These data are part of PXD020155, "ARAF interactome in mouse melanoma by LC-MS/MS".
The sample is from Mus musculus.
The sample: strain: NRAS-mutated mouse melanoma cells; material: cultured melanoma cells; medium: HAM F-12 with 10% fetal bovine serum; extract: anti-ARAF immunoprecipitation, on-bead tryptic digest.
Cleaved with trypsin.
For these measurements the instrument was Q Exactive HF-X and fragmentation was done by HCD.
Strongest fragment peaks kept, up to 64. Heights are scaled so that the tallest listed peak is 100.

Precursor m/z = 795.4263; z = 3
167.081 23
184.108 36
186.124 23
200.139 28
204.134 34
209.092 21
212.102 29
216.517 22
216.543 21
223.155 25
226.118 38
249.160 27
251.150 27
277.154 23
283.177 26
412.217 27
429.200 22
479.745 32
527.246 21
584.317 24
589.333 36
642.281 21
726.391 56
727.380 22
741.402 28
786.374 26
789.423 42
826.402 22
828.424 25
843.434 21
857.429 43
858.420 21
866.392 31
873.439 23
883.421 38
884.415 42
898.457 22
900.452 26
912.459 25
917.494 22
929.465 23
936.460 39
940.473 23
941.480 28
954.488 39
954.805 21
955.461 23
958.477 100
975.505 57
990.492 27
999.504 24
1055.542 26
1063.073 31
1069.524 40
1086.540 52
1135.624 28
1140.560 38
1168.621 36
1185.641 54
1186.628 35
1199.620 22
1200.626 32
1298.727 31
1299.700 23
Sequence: QMLGERLFPLIQTMHSNLAGK
ID confidence: 99%
Close rivals: nothing close
Modified residues: none; Mass error: +2.8 ppm; Matched intensity: 44%; Bonds covered: 11 of 20; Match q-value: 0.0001; Protein: Polyadenylate-binding protein (Pabpc4, Q6PHQ9); Location: 585-605; Organism: Mus musculus; Measured neutral mass: 2383.257 Da
Identified fragments: y2-H2O at 186.124, y2 at 204.134, y9^2 at 479.745, b10-H2O^2 at 584.317, y6 at 589.333, y7 at 726.391, p-H2O^3 at 789.423, b7 at 828.424, y8 at 857.429, b15^2 at 898.457, y9-H2O at 940.473, y9 at 958.477, b8 at 975.505, b17-NH3^2 at 990.492, b18^2 at 1055.542, y19^2 at 1063.073, y10-NH3 at 1069.524, y10 at 1086.540, b10-NH3 at 1168.621, b10 at 1185.641, y11 at 1199.620, y11+i at 1200.626, b11 at 1298.727